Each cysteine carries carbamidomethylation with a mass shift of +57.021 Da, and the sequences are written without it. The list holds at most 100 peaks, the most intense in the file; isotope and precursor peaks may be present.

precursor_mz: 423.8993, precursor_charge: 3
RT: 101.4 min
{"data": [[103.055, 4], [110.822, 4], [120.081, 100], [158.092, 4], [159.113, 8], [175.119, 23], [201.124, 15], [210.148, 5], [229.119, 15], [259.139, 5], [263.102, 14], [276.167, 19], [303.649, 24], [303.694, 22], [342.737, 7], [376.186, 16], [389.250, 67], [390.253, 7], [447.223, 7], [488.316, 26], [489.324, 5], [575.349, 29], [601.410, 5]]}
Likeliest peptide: FDLAFTSVLTR
Est. probability: 99%
Runners-up: none in contention
Mods: none | Chemical formula: C59H92N14O17 | Monoisotopic mass: 1268.6765 Da | Precursor error: -0.3 ppm | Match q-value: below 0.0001 | Protein: 2,3-bisphosphoglycerate-dependent phosphoglycerate mutase (gpmA, P59161) | Precursor neutral mass: 1268.676 Da
Assigned peaks:
F immonium: 120.081
y3: 389.250
y5: 575.349
y4: 488.316
y1: 175.119
y2: 276.167
b3: 376.186
internal DL-CO: 201.124
internal DL: 229.119
b2: 263.102
y3 iso1: 390.253
b4: 447.223
y4 iso1: 489.324
y2-NH3: 259.139
y1-NH3: 158.092

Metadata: The biological source of the sample is Streptococcus mutans serotype C. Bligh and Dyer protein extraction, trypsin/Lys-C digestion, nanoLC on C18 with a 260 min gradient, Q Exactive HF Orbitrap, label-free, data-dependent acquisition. Sample conditions: material: cytoplasmic membrane; medium: Terleckyj defined medium; genotype: wild type. The protein sample was treated with trypsin for digestion. The instrument was Q Exactive HF.